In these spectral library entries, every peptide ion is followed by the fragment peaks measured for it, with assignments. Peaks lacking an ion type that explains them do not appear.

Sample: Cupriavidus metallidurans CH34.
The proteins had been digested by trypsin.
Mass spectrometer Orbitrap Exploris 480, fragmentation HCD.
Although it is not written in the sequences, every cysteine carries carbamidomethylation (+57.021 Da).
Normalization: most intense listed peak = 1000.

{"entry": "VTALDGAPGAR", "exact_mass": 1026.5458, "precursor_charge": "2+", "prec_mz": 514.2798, "mz": [173.128, 175.119, 183.112, 201.123, 254.150, 383.201, 400.229, 528.287, 643.317, 756.398, 827.437], "ab": [418, 663, 707, 390, 753, 411, 378, 1000, 946, 580, 644], "assignment": ["a2", "y1", "b2-H2O", "b2", "b3-H2O", "y4-NH3", "y4", "y6", "y7", "y8", "y9"]}
Reliability: firm

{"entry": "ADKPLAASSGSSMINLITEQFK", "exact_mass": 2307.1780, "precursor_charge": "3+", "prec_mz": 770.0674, "mz": [282.181, 294.178, 341.220, 359.156, 422.239, 551.282, 596.342, 652.330, 667.375, 765.414, 878.502, 992.538, 1054.510, 1072.525, 1105.620, 1203.565], "ab": [262, 317, 259, 388, 256, 255, 257, 1000, 308, 920, 392, 878, 314, 298, 344, 355], "assignment": ["int. PLA", "y2", "int. INL", "int. TEQ", "y3", "y4", "b6", "y5", "b7", "y6", "y7", "y8", "b12-H2O", "b12", "y9", "b13"]}
Reliability: firm